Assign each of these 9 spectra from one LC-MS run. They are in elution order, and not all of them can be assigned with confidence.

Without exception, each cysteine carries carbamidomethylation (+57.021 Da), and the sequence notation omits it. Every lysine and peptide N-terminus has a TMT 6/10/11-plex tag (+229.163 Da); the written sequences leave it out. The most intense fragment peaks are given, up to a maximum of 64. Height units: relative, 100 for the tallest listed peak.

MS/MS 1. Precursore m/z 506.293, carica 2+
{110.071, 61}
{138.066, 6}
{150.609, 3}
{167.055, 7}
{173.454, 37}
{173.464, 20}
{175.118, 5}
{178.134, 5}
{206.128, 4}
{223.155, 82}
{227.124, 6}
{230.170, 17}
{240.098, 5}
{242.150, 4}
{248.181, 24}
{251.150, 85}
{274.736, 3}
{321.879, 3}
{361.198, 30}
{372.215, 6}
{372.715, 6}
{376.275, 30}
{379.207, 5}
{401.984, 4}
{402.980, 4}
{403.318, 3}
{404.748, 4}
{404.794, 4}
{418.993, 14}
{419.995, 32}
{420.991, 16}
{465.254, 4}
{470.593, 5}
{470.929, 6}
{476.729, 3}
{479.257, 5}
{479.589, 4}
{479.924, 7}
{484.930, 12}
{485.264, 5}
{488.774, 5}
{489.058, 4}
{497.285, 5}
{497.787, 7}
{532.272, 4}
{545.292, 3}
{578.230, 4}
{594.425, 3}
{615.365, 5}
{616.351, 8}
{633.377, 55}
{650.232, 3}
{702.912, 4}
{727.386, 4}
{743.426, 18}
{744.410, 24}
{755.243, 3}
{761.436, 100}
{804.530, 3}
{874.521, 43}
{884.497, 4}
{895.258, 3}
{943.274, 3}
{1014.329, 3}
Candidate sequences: unknown

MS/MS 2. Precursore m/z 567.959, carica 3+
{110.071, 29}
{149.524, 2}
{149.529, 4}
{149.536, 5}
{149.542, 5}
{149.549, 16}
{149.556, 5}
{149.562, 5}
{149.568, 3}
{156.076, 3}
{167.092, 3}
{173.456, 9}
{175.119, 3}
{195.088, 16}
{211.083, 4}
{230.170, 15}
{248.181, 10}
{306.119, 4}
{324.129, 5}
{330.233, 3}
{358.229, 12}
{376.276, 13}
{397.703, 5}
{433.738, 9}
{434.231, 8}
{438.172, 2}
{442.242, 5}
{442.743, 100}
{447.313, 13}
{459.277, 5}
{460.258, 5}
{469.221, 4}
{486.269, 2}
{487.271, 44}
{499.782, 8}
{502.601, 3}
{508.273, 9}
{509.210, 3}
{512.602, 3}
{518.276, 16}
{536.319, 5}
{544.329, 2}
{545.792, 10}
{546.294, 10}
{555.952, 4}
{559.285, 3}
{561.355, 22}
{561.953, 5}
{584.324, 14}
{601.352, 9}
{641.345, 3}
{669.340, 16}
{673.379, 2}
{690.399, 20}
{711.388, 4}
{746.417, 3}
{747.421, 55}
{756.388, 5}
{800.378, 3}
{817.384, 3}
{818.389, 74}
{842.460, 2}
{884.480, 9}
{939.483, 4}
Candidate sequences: unidentified

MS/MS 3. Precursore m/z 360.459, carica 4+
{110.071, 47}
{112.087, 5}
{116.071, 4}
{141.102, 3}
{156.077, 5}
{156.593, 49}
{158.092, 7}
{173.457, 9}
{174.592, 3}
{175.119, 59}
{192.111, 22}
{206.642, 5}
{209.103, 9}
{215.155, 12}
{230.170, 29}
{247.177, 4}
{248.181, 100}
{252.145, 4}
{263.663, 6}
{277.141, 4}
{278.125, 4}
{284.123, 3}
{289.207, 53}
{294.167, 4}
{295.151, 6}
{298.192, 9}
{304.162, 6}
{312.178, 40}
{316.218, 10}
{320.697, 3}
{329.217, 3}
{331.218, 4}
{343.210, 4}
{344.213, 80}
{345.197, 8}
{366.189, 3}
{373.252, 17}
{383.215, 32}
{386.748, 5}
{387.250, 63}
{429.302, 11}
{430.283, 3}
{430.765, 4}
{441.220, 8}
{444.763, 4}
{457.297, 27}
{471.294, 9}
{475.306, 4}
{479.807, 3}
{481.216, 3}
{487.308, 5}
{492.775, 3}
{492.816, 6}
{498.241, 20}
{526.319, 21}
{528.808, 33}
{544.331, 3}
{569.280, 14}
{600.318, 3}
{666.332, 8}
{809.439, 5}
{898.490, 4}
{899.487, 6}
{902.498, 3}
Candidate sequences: unidentified

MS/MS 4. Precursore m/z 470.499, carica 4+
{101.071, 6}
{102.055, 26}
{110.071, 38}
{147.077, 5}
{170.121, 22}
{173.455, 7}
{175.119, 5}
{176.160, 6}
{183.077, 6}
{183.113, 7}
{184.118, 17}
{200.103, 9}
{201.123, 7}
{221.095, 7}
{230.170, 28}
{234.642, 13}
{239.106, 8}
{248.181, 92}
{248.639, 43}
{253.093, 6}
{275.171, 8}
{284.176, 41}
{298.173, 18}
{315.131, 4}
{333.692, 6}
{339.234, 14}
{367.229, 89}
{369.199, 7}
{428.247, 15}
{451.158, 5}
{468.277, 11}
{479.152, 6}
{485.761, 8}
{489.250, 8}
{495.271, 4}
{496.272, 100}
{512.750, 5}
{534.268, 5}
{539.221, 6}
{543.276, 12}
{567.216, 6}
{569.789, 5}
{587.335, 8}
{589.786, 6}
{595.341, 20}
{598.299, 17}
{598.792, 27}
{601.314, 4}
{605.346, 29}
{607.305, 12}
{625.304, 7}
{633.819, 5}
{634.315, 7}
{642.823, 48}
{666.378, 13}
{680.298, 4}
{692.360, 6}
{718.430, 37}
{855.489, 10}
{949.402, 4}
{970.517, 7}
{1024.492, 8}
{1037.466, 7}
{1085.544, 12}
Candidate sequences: none found

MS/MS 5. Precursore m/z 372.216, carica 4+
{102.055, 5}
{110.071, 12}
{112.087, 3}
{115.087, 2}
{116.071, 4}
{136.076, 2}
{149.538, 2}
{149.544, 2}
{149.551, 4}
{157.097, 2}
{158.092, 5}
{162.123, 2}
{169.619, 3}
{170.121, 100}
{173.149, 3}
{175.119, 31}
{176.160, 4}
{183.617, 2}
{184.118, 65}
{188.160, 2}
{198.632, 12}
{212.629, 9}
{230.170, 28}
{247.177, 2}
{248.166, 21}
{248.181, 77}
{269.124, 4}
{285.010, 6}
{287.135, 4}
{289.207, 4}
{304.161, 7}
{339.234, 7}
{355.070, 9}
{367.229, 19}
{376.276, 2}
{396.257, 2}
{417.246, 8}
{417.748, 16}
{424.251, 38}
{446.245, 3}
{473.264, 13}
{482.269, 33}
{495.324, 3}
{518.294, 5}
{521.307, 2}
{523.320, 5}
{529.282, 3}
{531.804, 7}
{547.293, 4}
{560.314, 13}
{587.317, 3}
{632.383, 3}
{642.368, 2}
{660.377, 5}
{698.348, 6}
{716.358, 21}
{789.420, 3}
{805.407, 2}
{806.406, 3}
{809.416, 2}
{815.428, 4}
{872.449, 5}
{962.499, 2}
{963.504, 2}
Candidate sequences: unknown

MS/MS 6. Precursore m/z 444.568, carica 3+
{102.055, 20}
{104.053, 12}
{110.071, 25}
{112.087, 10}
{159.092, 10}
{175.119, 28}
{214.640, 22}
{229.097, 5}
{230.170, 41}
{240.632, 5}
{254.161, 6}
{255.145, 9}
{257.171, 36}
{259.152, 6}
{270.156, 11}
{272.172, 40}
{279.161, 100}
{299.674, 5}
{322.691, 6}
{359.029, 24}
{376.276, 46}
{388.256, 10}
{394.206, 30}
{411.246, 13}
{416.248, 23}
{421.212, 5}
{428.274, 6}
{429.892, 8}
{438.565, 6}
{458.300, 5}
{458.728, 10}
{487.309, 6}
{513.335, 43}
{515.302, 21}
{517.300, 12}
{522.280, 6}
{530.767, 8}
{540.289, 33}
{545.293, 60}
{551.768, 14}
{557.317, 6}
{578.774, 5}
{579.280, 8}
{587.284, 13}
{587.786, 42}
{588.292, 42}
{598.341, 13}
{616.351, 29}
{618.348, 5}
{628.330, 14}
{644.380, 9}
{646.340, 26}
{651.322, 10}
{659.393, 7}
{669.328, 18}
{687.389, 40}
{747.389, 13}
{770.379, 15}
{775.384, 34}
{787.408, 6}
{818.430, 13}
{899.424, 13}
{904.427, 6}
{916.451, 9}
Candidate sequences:
1. TPEEREWR (0.30)
Peaks accounted for:
102.055,imm E
112.087,imm R-NH3
159.092,imm W
175.119,y_1+
230.170,intact tag
428.274,b_2+
438.565,prec-H2O+++
557.317,b_3+
628.330,y_4-H2O+
646.340,y_4+
775.384,y_5+
904.427,y_6+

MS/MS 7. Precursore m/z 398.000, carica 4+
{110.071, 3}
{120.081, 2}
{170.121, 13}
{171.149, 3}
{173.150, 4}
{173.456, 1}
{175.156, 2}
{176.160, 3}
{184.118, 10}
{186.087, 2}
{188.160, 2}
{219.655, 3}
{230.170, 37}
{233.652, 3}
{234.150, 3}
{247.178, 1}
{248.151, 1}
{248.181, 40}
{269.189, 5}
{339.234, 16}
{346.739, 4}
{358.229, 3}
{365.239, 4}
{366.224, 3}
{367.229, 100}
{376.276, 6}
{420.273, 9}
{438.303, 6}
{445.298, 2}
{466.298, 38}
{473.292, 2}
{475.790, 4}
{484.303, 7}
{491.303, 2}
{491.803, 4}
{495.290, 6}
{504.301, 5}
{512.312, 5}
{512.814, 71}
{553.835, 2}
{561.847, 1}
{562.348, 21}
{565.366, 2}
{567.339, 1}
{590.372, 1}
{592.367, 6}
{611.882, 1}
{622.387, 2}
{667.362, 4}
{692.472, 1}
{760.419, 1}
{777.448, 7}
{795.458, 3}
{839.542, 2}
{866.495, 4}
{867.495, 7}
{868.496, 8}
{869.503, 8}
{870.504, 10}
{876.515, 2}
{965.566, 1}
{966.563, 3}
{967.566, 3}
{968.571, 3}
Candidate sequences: unassigned

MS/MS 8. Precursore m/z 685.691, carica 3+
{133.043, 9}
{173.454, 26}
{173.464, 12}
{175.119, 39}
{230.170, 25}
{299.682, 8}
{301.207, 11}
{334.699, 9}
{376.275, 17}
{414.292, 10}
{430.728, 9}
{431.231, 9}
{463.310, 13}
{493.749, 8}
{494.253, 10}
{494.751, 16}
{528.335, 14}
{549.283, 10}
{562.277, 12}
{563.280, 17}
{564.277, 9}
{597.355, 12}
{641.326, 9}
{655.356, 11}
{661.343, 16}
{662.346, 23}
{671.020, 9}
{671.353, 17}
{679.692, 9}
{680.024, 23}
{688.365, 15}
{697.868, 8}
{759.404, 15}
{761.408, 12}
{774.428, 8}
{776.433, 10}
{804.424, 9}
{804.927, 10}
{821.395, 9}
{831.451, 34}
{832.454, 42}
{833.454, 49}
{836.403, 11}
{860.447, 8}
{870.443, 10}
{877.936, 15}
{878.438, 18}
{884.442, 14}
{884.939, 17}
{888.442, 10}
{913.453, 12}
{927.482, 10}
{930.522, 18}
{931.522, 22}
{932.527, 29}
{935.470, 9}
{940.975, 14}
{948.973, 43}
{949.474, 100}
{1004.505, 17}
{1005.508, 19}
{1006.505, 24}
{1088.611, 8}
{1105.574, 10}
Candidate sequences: not identified

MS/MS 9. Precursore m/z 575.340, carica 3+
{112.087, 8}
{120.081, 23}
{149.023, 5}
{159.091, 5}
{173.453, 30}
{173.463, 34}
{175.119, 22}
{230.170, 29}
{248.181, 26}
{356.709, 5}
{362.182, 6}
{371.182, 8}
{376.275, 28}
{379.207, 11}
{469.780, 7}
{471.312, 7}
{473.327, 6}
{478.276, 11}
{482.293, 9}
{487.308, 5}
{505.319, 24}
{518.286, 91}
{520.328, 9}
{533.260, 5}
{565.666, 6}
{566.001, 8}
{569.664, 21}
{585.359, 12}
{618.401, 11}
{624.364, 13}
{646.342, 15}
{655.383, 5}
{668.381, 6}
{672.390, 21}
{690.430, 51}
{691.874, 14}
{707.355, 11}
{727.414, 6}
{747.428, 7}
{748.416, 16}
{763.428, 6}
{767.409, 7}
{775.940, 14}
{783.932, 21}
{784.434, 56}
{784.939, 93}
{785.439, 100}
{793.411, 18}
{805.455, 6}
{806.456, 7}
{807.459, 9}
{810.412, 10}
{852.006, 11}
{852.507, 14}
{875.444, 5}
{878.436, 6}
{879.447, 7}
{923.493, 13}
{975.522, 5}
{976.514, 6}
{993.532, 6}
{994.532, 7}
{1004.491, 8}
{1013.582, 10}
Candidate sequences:
1. DMGLFLSLIEK (0.90)
Theoretical neutral mass: 1722.9996 Da; Residues whose order the peaks leave open: D1-G3, L6-S7
Peaks accounted for:
120.081,imm F
230.170,intact tag
376.275,y_1+
487.308,y_2-H2O+
505.319,y_2+
533.260,b_3+
569.664,prec-NH3+++
618.401,y_3+
646.342,b_4+
793.411,b_5+
975.522,b_7-H2O+
993.532,b_7+
994.532,b_7+ isotope

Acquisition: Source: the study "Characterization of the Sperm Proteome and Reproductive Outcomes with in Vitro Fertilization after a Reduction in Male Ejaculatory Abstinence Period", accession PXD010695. Sample species: Homo sapiens. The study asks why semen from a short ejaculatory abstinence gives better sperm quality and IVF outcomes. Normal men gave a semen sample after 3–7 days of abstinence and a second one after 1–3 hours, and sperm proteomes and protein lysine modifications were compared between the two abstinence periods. Sample details: material: sperm from semen; clinical group: normal. The protease used was trypsin. Data were collected with HCD fragmentation on Orbitrap Fusion.